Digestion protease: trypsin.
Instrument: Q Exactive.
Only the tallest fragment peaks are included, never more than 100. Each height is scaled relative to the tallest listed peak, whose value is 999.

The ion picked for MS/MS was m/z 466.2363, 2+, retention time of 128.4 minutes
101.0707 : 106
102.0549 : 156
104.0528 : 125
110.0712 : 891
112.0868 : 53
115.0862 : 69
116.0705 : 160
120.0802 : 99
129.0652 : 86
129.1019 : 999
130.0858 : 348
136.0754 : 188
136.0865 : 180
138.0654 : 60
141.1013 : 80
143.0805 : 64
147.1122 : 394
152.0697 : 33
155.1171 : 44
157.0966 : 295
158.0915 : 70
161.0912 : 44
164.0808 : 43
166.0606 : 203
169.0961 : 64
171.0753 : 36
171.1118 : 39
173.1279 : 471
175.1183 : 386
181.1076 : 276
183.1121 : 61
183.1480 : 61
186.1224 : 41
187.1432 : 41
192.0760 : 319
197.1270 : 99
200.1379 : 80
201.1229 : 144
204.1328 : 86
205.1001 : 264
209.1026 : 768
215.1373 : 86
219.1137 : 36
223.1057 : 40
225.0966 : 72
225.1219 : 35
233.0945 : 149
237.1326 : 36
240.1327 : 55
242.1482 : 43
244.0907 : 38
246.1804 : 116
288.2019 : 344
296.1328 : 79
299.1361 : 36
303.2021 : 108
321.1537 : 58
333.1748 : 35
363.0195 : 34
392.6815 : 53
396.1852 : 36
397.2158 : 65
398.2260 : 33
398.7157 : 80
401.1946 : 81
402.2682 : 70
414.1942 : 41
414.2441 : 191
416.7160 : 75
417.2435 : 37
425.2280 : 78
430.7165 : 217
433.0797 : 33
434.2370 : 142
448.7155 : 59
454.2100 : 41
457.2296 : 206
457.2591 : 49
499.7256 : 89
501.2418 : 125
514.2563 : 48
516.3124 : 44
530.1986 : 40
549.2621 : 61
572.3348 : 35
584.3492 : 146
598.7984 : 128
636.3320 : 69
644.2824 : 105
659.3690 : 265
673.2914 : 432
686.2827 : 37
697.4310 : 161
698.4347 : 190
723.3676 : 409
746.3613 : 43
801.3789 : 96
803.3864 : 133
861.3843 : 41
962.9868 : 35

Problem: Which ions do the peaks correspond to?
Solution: 104.0528 -> imm. M, 110.0712 -> imm. H, 129.1019 -> y1-H2O, 130.0858 -> y1-NH3, 147.1122 -> y1, 181.1076 -> a2, 209.1026 -> b2, 246.1804 -> y2, 296.1328 -> b3, 303.2021 -> y3, 398.7157 -> y8-CH4SO²⁺, 402.2682 -> y4, 430.7165 -> y8²⁺, 434.2370 -> p-CH4SO²⁺, 457.2296 -> p-H2O²⁺, 530.1986 -> b5, 572.3348 -> y6-CH4SO, 636.3320 -> y6, 659.3690 -> y7-CH4SO, 686.2827 -> b7, 723.3676 -> y7

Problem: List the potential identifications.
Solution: AHSSM[Oxidation]VGVK
Confidence in the match: confident
Probable co-eluting peptide: KGDDIDIR [z=2] - 175.1183 -> y1, 186.1224 -> b2, 288.2019 -> y2, 516.3124 -> y4, 644.2824 -> b6, 746.3613 -> y6, 803.3864 -> y7